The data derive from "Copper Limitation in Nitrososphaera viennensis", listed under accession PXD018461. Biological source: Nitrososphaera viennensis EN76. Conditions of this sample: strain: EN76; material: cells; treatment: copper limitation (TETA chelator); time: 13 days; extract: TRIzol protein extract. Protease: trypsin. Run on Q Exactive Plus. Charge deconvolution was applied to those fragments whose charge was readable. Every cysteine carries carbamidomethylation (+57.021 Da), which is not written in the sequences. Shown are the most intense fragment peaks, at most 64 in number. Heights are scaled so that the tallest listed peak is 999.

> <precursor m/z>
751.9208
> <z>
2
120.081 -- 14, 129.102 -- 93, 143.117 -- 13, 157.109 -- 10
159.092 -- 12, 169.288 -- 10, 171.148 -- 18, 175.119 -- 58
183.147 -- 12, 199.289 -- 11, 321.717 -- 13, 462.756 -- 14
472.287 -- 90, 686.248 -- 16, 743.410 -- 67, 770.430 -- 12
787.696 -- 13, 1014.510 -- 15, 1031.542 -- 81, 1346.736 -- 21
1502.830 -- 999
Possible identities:
- REIVSGFLEPLSR, probability 90%
Elemental formula: C67H111N19O20
Precursor mass error: +1.2 ppm
Matched intensity: 85%
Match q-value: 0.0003
Protein match: Putative FeS cluster assembly protein sufD (sufD, A0A060HQN8)
Position in protein: 405-417
Organism: Nitrososphaera viennensis
Measured neutral mass: 1501.827 Da
Fragment matches:
120.081 imm(F)
157.109 y1-H2O
175.119 y1
472.287 y4
743.410 precursor-NH3(2+)
1014.510 b9-NH3
1031.542 b9
1346.736 y12
1502.830 precursor